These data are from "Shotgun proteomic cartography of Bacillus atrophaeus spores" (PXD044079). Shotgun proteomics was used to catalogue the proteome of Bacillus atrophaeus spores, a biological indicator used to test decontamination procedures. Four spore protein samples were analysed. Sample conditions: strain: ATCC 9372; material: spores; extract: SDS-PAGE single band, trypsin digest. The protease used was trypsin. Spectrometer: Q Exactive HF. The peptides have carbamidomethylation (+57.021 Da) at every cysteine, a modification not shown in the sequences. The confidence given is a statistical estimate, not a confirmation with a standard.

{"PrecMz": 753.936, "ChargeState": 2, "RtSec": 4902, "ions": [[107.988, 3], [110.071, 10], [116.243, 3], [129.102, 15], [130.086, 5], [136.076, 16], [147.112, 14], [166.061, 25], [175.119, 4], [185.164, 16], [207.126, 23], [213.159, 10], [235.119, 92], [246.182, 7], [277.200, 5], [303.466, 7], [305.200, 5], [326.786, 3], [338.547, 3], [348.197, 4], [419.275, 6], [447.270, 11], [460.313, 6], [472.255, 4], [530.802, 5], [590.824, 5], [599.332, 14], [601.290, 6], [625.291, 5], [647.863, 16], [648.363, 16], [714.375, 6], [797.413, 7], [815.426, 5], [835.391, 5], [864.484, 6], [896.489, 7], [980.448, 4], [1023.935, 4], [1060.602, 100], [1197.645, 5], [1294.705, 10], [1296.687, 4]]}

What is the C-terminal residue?
The residue is lysine (K).

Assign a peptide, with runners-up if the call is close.
#1 VLPHPVFQELTVK (prob. 99%)

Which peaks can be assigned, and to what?
- imm H, 110.071
- y(1)-H2O, 129.102
- y(1)-NH3, 130.086
- y(1), 147.112
- a(2), 185.164
- int(PH-CO), 207.126
- b(2), 213.159
- int(PH), 235.119
- y(2), 246.182
- a(4), 419.275
- b(4), 447.270
- y(4), 460.313
- int(PVFQ), 472.255
- y(9)^2, 530.802
- y(10)-NH3^2, 590.824
- y(10)^2, 599.332
- y(11)^2, 647.863
- y(11)^2 iso1, 648.363
- y(7), 864.484
- y(9), 1060.602
- y(10), 1197.645
- y(11), 1294.705

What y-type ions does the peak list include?
y1, y2, y4, y7, y9, y10 and y11.

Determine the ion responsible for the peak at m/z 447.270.
That's b(4) at m/z 447.270, in other words the first 4 residues (VLPH), charge 1+.

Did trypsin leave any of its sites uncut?
Missed cleavages: none.

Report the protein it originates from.
DinB-like domain-containing protein (BATR1942_13330, A0ABM5M0Q0), residues 139 to 151.